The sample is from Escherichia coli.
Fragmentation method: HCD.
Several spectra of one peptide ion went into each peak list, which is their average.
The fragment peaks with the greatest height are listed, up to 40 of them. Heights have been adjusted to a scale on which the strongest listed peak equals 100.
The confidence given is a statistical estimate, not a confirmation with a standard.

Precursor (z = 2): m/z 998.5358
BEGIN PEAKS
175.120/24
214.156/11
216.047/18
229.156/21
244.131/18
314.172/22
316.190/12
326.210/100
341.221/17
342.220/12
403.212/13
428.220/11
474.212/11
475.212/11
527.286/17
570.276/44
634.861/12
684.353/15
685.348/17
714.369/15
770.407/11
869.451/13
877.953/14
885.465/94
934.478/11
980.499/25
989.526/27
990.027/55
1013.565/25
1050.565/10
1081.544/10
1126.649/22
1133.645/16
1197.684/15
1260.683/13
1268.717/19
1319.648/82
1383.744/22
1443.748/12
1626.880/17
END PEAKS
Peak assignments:
175.12: y1
214.16: a2
244.13: SGV internal
342.22: a3
403.21: y3
634.86: y12++
714.37: y6-NH3
770.41: y15++
869.45: y17-NH3++
877.95: y17++
885.47: y8
989.53: p-H2O++
990.03: p-NH3++
1013.57: y9
1126.65: y10
1197.68: y11
1268.72: y12
1383.74: y13
1626.88: y16
Top hit: QIQSGVDAAIKPGNTLPMR (confidence 0.99)
Formula: C85H146N26O27S; Theoretical neutral mass: 1995.0571 Da